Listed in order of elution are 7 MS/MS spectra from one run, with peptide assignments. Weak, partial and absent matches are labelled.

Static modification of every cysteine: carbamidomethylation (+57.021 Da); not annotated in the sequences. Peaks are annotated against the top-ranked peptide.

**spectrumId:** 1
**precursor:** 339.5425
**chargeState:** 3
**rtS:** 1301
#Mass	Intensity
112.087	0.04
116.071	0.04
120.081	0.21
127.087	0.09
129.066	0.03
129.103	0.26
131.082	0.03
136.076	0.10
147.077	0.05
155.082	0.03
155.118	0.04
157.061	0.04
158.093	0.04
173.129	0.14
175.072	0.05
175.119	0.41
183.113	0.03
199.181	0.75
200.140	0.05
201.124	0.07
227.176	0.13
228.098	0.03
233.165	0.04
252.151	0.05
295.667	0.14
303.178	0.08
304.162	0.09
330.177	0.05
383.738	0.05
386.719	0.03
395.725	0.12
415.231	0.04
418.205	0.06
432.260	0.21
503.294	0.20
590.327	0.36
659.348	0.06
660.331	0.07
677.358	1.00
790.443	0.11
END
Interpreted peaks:
m/z 175.12: y1
m/z 304.16: y2
m/z 432.26: y3
m/z 503.29: y4
m/z 252.15: y4^2
m/z 590.33: y5
m/z 295.67: y5^2
m/z 677.36: y6
m/z 790.44: y7
m/z 395.73: y7^2
m/z 227.18: b2
m/z 158.09: y1-NH3
m/z 415.23: y3-NH3
m/z 659.35: y6-H2O
m/z 660.33: y6-NH3
m/z 330.18: y6-H2O^2
m/z 386.72: y7-H2O^2
m/z 199.18: a2
m/z 147.08: internal-SS-CO
m/z 157.06: internal-SS-H2O
m/z 173.13: internal-LS-CO
m/z 175.07: internal-SS
m/z 183.11: internal-LS-H2O
m/z 200.14: internal-AK
m/z 201.12: internal-LS
m/z 112.09: immonium R-NH3
Suggested sequence: ILLSSAKER
Confidence: secure, 99%
Stretches of unproven order: none

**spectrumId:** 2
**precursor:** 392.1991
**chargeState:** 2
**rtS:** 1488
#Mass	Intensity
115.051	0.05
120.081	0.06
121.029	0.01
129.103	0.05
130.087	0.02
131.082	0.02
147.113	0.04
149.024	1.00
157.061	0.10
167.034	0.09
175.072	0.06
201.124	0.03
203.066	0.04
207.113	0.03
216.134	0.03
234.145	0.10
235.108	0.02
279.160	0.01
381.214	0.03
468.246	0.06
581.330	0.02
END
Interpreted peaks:
m/z 147.11: y1
m/z 234.15: y2
m/z 381.21: y3
m/z 468.25: y4
m/z 581.33: y5
m/z 203.07: b2
m/z 129.10: y1-H2O
m/z 130.09: y1-NH3
m/z 216.13: y2-H2O
m/z 175.07: a2
m/z 120.08: immonium F
Suggested sequence: SDLSFSK
Confidence: probable, 95%
Stretches of unproven order: S1-D2

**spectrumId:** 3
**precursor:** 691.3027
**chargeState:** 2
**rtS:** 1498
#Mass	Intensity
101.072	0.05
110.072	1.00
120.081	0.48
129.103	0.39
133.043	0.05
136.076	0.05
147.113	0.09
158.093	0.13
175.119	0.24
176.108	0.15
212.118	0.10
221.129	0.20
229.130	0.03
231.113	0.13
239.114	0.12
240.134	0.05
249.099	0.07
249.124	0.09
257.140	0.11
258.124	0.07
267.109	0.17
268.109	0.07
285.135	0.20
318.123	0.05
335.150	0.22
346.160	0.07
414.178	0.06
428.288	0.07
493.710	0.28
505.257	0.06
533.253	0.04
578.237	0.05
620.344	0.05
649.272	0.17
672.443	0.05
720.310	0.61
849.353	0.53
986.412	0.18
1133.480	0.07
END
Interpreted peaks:
m/z 175.12: y1
m/z 335.15: y2
m/z 578.24: y4
m/z 649.27: y5
m/z 720.31: y6
m/z 849.35: y7
m/z 986.41: y8
m/z 493.71: y8^2
m/z 1133.48: y9
m/z 249.12: b2
m/z 533.25: b4
m/z 158.09: y1-NH3
m/z 318.12: y2-NH3
m/z 231.11: b2-H2O
m/z 221.13: a2
m/z 505.26: a4
m/z 239.11: internal-HE-CO
m/z 249.10: internal-HE-H2O
m/z 257.14: internal-FH-CO
m/z 267.11: internal-HE
m/z 285.14: internal-FH
m/z 414.18: internal-FHE
m/z 110.07: immonium H
m/z 120.08: immonium F
m/z 133.04: immonium C(cam)
Suggested sequence: FTFHEAANECR
Confidence: secure, 99%
Stretches of unproven order: F1-T2, N8-E9

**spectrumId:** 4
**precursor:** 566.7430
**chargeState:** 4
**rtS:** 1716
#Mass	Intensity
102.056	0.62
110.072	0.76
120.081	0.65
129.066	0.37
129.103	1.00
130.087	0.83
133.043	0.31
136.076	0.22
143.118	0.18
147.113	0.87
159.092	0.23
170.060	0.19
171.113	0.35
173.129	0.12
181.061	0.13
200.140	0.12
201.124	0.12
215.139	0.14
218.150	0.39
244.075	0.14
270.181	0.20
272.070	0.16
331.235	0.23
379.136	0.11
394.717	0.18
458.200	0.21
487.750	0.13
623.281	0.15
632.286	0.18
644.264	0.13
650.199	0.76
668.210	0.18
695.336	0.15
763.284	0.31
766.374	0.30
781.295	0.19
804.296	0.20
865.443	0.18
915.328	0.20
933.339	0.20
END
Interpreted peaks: no ion series assigned
Suggested sequence: no peptide assigned

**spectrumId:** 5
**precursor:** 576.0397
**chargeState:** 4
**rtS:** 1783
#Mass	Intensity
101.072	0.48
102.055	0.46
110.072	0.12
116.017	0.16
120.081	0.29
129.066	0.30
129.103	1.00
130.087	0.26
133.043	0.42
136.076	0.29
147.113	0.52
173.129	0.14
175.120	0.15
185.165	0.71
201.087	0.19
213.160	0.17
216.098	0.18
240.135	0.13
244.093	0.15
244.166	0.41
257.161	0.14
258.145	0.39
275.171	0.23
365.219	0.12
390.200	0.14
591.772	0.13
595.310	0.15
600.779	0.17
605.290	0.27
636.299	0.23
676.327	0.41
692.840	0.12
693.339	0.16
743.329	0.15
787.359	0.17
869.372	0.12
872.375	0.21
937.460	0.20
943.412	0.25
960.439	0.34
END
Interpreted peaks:
m/z 147.11: y1
m/z 275.17: y2
m/z 390.20: y3
m/z 605.29: y5
m/z 676.33: y6
m/z 743.33: b6
m/z 872.38: b7
m/z 943.41: b8
m/z 600.78: b10^2
m/z 636.30: b11^2
m/z 692.84: b12^2
m/z 129.10: y1-H2O
m/z 130.09: y1-NH3
m/z 257.16: y2-H2O
m/z 258.15: y2-NH3
m/z 787.36: y7-NH3
m/z 591.77: b10-H2O^2
m/z 102.06: a1
m/z 201.09: internal-EA
m/z 216.10: internal-SQ
m/z 244.09: internal-QD
m/z 101.07: immonium Q
m/z 693.34: b12^2+i
Suggested sequence: ERQEAEEAKEALLQASQDQK
Confidence: secure, 99%
Stretches of unproven order: E1-E6, K9-E10, L13-Q14, S16-Q17

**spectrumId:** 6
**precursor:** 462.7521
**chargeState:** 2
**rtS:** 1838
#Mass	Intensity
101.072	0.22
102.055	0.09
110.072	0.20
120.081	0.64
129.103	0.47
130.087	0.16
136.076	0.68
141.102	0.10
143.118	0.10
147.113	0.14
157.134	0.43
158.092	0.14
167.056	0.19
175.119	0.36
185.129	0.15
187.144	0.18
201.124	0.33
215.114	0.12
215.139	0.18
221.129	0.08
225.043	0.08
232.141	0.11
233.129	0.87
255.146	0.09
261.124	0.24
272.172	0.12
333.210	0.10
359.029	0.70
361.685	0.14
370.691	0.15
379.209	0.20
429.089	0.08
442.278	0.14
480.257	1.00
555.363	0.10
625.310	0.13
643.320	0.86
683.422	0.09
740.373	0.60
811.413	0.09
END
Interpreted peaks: no ion series assigned
Suggested sequence: no peptide assigned

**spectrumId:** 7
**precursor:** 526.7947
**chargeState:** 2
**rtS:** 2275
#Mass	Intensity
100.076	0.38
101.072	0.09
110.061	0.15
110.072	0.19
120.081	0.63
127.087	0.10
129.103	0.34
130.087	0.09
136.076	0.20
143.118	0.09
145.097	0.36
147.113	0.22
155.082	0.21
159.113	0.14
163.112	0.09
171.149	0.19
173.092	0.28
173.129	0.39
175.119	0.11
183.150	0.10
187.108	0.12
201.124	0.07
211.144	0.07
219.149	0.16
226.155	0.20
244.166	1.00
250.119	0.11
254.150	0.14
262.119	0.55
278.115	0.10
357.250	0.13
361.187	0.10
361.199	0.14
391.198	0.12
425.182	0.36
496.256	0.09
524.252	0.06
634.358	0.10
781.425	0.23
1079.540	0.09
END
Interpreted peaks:
m/z 147.11: y1
m/z 244.17: y2
m/z 357.25: y3
m/z 634.36: y5
m/z 781.43: y6
m/z 173.09: b2
m/z 129.10: y1-H2O
m/z 130.09: y1-NH3
m/z 226.16: y2-H2O
m/z 155.08: b2-H2O
m/z 254.15: b3-H2O
m/z 145.10: a2
m/z 173.13: internal-TV-CO
m/z 183.15: internal-LP-CO
m/z 201.12: internal-TV
m/z 211.14: internal-LP
m/z 250.12: internal-NY-CO
m/z 262.12: internal-FN
m/z 278.12: internal-NY
m/z 361.19: internal-VFN
m/z 391.20: internal-NYL
m/z 425.18: internal-FNY
m/z 524.25: internal-VFNY
m/z 120.08: immonium F
m/z 136.08: immonium Y
Suggested sequence: ATVFNYLPK
Confidence: secure, 99%
Stretches of unproven order: A1-T2, N5-Y6

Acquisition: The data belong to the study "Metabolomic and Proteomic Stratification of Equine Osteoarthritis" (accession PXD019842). The sample was prepared from Equus caballus. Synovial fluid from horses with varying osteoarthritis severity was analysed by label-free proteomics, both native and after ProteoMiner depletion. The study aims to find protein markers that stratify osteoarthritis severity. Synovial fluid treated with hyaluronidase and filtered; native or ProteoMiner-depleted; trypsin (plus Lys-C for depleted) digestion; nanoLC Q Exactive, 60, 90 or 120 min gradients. Sample details: material: synovial fluid; extract: native (no depletion). Protease used: trypsin. Note that the instrument was Q Exactive.